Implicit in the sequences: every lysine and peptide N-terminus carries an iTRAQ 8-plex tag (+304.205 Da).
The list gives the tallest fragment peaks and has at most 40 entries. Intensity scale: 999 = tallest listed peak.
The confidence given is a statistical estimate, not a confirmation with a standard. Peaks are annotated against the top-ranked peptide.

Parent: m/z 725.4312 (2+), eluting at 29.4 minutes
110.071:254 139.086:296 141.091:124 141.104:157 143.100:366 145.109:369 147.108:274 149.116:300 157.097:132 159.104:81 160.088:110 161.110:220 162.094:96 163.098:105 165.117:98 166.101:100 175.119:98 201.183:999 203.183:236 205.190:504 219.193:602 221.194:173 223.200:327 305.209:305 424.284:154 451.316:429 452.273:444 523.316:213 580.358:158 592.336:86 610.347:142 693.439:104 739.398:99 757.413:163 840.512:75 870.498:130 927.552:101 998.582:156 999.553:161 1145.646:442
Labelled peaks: 451.316 = y1 +K | 580.358 = y2 +E | 693.439 = y3 +I | 840.512 = y4 +F | 927.552 = y5 +S | 998.582 = y6 +A | 452.273 = b1 +F | 523.316 = b2 +A | 610.347 = b3 +S | 757.413 = b4 +F | 870.498 = b5 +I | 999.553 = b6 +E | 592.336 = b3-H2O | 739.398 = b4-H2O | 424.284 = a1 | 305.209 = cleaved tag
Suggested sequence: FASFIEK [0.99]
PTMs: only the fixed ones
Calculated mass: 1448.8489 Da
Share of listed intensity explained: 31%
Cleavages seen: 6 of 6
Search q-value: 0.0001
Protein's organism: Acanthochromis polyacanthus
Observed mass: 1448.848 Da

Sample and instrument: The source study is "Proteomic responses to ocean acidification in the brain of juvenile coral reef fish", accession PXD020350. Derived from Acanthochromis polyacanthus. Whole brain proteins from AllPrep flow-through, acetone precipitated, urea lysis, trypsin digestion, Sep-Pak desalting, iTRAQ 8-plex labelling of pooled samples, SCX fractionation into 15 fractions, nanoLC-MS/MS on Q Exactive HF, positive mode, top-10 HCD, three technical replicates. Conditions of this sample: material: whole brain; time: juvenile, 5 weeks old; extract: protein, tryptic peptides, SCX fractionated; mixed channels: control and elevated CO2 (short-term, long-term, inter-generational) for sensitive and tolerant parental phenotypes. The sample was digested using trypsin. Measured on Q Exactive HF.